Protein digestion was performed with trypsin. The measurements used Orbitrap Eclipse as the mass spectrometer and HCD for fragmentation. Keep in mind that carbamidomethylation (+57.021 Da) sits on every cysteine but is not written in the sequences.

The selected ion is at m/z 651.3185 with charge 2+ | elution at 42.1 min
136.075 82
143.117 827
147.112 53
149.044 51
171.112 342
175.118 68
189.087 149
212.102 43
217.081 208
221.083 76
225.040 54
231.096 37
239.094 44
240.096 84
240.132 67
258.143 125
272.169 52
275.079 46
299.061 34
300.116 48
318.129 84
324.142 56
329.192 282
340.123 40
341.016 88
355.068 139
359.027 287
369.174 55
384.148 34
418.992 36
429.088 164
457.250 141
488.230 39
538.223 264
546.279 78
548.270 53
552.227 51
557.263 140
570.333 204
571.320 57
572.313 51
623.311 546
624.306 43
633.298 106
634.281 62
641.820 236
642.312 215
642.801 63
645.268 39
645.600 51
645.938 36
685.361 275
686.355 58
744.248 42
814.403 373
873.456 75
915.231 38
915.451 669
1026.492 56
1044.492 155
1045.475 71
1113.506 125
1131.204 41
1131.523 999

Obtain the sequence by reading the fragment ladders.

Converting the precursor at m/z 651.3185 (2+) to neutral mass gives 1300.622 Da.

y ladder, starting at 19.018 for water plus a proton, read from the C-terminus:
y1 175.118: +156.100 = R
y2 272.169: +97.051 = P
y3 329.192: +57.023 = G
y4 457.250: +128.058 = Q
y5 570.333: +113.083 = L/I
y6 685.361: +115.028 = D
y7 814.403: +129.042 = E
y8 915.451: +101.048 = T
y9 1044.492: +129.041 = E
y10 1131.523: +87.031 = S
Intact peptide (MH+) less the final y ion: 170.11 = a gap that fits A + V, or G + L/I (order open)

We read the b series from the N-terminus, starting from a proton (1.007):
b2 171.112: +170.105 = a gap that fits A + V, or G + L/I (order open)
b3 258.143: +87.031 = S
b5 488.230: +230.087 = a gap that fits E + T (order open)

Combined: (170.105 Da)SETEDLQGPR. These steps give only the mass of each gap. Any L could be I.

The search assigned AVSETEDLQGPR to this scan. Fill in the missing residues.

170.105: AV, 170.106 by calculation
Its calculated mass is 1300.626 Da, and the precursor gives 1300.622.

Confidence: confident
Ions assigned: 175.118 y1, 272.169 y2, 329.192 y3, 457.250 y4, 570.333 y5, 685.361 y6, 814.403 y7, 915.451 y8, 1044.492 y9, 1131.523 y10, 171.112 b2, 258.143 b3, 488.230 b5, 1113.506 y10-H2O, 557.263 y10-H2O^2, 240.132 b3-H2O, 369.174 b4-H2O, 143.117 a2, 642.312 p-H2O^2, 642.801 p-NH3^2, 189.087 int SE-CO, 217.081 int SE, 231.096 int ET, 300.116 int SET-H2O, 318.129 int SET